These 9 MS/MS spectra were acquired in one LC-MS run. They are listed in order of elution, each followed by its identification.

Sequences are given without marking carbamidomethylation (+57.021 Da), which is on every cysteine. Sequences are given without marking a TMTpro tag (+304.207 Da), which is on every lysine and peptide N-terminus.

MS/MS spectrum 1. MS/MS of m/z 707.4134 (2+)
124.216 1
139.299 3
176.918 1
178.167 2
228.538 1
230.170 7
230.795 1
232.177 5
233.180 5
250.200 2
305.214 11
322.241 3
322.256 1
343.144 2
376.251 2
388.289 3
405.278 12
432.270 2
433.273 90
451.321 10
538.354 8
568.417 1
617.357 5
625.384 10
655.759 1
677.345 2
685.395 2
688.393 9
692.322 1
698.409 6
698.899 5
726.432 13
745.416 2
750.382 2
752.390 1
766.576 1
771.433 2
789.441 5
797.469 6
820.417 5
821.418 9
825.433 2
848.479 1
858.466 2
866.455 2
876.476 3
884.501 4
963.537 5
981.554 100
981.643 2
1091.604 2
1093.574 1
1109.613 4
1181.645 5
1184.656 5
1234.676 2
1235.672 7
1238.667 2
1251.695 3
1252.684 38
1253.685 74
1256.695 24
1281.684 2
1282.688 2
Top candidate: QPSATSSK
Conf.: very high, 99%
Calculated monoisotopic mass: 1412.8120 Da; Organism: Mus musculus
Marked peaks:
451.321  y1+
538.354  y2+
625.384  y3+
726.432  y4+
797.469  y5+
884.501  y6+
981.554  y7+
433.273  b1+
617.357  b3+
688.393  b4+
789.441  b5+
876.476  b6+
963.537  y7-H2O+
771.433  b5-H2O+
858.466  b6-H2O+
405.278  a1+
848.479  a6+
698.409  p-H2O++
698.899  p-NH3++
305.214  whole tag

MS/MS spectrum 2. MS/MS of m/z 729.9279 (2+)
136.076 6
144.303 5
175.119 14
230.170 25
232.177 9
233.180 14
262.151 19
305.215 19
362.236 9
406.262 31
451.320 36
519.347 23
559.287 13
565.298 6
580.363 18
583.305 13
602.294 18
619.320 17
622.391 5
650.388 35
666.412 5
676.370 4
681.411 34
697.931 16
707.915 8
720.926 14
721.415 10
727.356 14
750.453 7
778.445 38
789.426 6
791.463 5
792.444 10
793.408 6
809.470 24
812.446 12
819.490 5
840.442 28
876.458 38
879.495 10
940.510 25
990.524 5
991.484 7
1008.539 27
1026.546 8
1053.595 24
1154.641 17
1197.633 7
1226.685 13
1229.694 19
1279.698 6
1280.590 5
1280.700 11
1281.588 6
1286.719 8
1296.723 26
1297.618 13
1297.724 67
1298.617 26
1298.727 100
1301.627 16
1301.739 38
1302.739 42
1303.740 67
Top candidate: TLMQTEK
Conf.: very high, 99%
Calculated monoisotopic mass: 1457.8409 Da; Organism: Mus musculus
Marked peaks:
451.320  y1+
580.363  y2+
681.411  y3+
809.470  y4+
940.510  y5+
1053.595  y6+
406.262  b1+
519.347  b2+
650.388  b3+
778.445  b4+
879.495  b5+
1008.539  b6+
791.463  y4-H2O+
792.444  y4-NH3+
990.524  b6-H2O+
622.391  a3+
750.453  a4+
720.926  p-H2O++
721.415  p-NH3++
305.215  whole tag

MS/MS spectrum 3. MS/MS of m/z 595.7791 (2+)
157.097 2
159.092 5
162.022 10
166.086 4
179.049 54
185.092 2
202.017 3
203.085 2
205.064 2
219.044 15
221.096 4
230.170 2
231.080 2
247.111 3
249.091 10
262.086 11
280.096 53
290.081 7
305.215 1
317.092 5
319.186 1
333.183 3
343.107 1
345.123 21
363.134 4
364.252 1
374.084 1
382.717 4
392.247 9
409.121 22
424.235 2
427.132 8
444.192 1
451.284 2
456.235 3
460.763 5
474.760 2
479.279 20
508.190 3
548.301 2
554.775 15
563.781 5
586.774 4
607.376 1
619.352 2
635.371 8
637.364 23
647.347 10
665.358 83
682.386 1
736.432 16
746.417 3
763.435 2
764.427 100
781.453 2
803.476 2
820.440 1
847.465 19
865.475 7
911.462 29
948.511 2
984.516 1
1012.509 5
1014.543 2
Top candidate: SSWVM[+15.9949]TC
Conf.: very high, 99%
Calculated monoisotopic mass: 1189.5432 Da
Marked peaks:
179.049  y1+
280.096  y2+
427.132  y3+
392.247  b1+
479.279  b2+
665.358  b3+
764.427  b4+
911.462  b5+
1012.509  b6+
262.086  y2-H2O+
363.134  y3-CH4SO+
409.121  y3-H2O+
508.190  y4-H2O+
647.347  b3-H2O+
746.417  b4-H2O+
847.465  b5-CH4SO+
948.511  b6-CH4SO+
364.252  a1+
451.284  a2+
637.364  a3+
736.432  a4+
984.516  a6+
563.781  p-CH4SO++
586.774  p-H2O++
221.096  int. M[+15.9949]T-CO
231.080  int. M[+15.9949]T-H2O
247.111  int. VM[+15.9949]
249.091  int. M[+15.9949]T
159.092  imm(W)
305.215  whole tag

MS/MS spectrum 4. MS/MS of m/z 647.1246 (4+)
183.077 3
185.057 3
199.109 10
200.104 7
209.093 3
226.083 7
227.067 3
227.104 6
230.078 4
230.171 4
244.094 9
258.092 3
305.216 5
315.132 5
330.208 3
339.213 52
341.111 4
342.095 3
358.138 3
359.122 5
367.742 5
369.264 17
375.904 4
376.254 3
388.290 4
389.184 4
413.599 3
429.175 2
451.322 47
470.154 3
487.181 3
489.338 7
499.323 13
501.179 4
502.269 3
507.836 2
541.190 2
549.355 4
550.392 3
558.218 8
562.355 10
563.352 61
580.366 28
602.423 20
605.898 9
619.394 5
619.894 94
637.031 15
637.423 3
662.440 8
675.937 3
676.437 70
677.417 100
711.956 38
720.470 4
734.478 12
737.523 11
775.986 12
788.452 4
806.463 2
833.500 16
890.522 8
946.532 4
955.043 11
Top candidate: KPYQLIAQDNEPEK
Conf.: very high, 99%
Calculated monoisotopic mass: 2584.4682 Da; Organism: Mus musculus
Marked peaks:
451.322  y1+
580.366  y2+
677.417  y3+
339.213  y3++
806.463  y4+
737.523  b1+
369.264  b1++
499.323  b3++
563.352  b4++
619.894  b5++
676.437  b6++
711.956  b7++
775.986  b8++
833.500  b9++
890.522  b10++
955.043  b11++
562.355  y2-H2O+
330.208  y3-H2O++
788.452  y4-H2O+
946.532  b11-NH3++
199.109  int. EP-CO
200.104  int. AQ
209.093  int. EP-H2O
227.104  int. EP
230.078  int. DN
244.094  int. QD
315.132  int. AQD
341.111  int. DNE-H2O
358.138  int. QDN
359.122  int. DNE
389.184  int. PYQ
429.175  int. AQDN
487.181  int. QDNE
502.269  int. PYQL
305.216  whole tag

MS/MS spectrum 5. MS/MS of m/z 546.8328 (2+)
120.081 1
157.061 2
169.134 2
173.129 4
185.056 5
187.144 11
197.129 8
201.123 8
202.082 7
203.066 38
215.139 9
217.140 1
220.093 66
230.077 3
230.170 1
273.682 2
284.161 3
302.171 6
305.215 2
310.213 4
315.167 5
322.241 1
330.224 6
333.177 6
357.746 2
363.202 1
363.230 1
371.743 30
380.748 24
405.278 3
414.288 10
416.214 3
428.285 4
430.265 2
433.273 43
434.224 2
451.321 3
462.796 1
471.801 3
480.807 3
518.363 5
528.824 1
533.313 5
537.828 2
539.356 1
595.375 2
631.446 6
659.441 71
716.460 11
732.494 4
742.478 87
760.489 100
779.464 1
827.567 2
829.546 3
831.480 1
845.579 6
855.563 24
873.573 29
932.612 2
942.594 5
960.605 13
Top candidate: QLLTLSN
Conf.: very high, 98%
Calculated monoisotopic mass: 1091.6511 Da; Organism: Mus musculus
Marked peaks:
220.093  y2+
333.177  y3+
434.224  y4+
433.273  b1+
659.441  b3+
760.489  b4+
873.573  b5+
960.605  b6+
202.082  y2-H2O+
203.066  y2-NH3+
315.167  y3-H2O+
416.214  y4-H2O+
742.478  b4-H2O+
855.563  b5-H2O+
942.594  b6-H2O+
405.278  a1+
518.363  a2+
631.446  a3+
732.494  a4+
845.579  a5+
932.612  a6+
537.828  p-H2O++
173.129  int. LS-CO
187.144  int. LT-CO
197.129  int. LT-H2O
201.123  int. LS
215.139  int. LT
284.161  int. TLS-H2O
302.171  int. TLS
305.215  whole tag

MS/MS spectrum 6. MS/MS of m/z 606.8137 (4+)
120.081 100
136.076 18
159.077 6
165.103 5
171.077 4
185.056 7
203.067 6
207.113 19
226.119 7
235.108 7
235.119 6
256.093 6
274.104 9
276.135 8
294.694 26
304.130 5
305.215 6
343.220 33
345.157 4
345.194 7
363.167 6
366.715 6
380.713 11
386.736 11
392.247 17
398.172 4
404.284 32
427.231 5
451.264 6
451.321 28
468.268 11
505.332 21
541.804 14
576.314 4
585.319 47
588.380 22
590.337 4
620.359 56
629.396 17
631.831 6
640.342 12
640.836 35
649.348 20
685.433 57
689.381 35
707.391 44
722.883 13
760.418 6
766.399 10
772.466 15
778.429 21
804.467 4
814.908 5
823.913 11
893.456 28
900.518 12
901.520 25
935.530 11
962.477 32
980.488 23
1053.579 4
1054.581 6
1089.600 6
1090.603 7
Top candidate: SLDSADSFQSFYSPHK
Conf.: very high, 99%
Calculated monoisotopic mass: 2423.2254 Da; Organism: Mus musculus
Marked peaks:
451.321  y1+
588.380  y2+
294.694  y2++
685.433  y3+
343.220  y3++
772.466  y4+
386.736  y4++
935.530  y5+
468.268  y5++
541.804  y6++
585.319  y7++
649.348  y8++
722.883  y9++
766.399  y10++
823.913  y11++
392.247  b1+
505.332  b2+
620.359  b3+
707.391  b4+
778.429  b5+
893.456  b6+
980.488  b7+
576.314  y7-H2O++
640.342  y8-H2O++
640.836  y8-NH3++
814.908  y11-H2O++
689.381  b4-H2O+
760.418  b5-H2O+
962.477  b7-H2O+
159.077  int. SA
185.056  int. DS-H2O
203.067  int. DS
207.113  int. SF-CO
235.108  int. SF
235.119  int. PH
256.093  int. DSA-H2O
274.104  int. DSA
276.135  int. FQ
345.157  int. SFQ-H2O
363.167  int. SFQ
398.172  int. SFY
120.081  imm(F)
136.076  imm(Y)
305.215  whole tag

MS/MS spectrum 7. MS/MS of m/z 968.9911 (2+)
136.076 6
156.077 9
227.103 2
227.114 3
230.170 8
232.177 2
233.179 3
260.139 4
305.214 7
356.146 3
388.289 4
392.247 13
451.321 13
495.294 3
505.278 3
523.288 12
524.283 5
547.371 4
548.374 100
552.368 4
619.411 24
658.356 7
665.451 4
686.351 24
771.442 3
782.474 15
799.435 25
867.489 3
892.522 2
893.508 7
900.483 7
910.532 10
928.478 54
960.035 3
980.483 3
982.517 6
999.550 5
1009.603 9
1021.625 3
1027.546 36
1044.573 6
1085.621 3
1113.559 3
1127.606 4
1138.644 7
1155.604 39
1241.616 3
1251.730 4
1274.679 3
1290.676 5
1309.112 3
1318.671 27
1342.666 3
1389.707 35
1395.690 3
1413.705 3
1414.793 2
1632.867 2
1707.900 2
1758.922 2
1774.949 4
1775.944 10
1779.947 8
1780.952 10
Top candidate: FSSLQDMQTAPSLAH
Conf.: high, 90%
Calculated monoisotopic mass: 1935.9685 Da; Organism: Mus musculus
Marked peaks:
156.077  y1+
227.114  y2+
524.283  y5+
867.489  b5+
982.517  b6+
1113.559  b7+
1241.616  b8+
1342.666  b9+
1413.705  b10+
1395.690  b10-H2O+
305.214  whole tag

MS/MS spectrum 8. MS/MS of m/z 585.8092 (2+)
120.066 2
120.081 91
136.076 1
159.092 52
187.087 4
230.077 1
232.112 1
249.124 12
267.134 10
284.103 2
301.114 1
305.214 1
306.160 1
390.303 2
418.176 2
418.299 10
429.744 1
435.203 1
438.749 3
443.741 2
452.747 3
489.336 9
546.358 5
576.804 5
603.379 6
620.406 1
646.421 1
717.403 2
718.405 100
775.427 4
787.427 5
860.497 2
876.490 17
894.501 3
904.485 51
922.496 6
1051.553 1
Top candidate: LAGGDWFT
Conf.: very high, 99%
Calculated monoisotopic mass: 1169.6042 Da; Organism: Mus musculus
Marked peaks:
120.066  y1+
267.134  y2+
418.299  b1+
489.336  b2+
546.358  b3+
603.379  b4+
718.405  b5+
904.485  b6+
1051.553  b7+
249.124  y2-H2O+
435.203  y3-H2O+
390.303  a1+
876.490  a6+
576.804  p-H2O++
230.077  int. GGD
301.114  int. AGGD
120.081  imm(F)
159.092  imm(W)
305.214  whole tag

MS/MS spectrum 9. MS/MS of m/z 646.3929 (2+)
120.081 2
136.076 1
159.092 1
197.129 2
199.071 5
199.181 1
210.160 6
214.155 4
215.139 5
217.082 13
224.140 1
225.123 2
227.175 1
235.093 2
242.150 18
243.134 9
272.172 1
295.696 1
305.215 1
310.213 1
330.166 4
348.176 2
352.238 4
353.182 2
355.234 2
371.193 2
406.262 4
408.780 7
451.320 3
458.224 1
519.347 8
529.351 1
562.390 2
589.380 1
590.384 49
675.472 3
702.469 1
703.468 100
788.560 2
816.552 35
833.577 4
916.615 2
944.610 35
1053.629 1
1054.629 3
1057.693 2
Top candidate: TLAILQIES
Conf.: very high, 99%
Calculated monoisotopic mass: 1290.7720 Da; Organism: Mus musculus
Marked peaks:
235.093  y2+
348.176  y3+
406.262  b1+
519.347  b2+
590.384  b3+
703.468  b4+
816.552  b5+
944.610  b6+
1057.693  b7+
217.082  y2-H2O+
330.166  y3-H2O+
458.224  y4-H2O+
562.390  a3+
675.472  a4+
788.560  a5+
916.615  a6+
199.181  int. IL-CO
214.155  int. LQ-CO
215.139  int. IE-CO
225.123  int. IE-H2O
227.175  int. IL
242.150  int. LQ
243.134  int. IE
353.182  int. QIE-H2O
355.234  int. ILQ
371.193  int. QIE
305.215  whole tag

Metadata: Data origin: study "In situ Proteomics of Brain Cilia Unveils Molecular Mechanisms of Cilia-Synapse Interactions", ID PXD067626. Source species: Mus musculus. Conditions of this sample: extract: streptavidin-enriched biotinylated proteins; fraction: fraction 7. The proteins underwent trypsin digestion. Acquired with HCD fragmentation.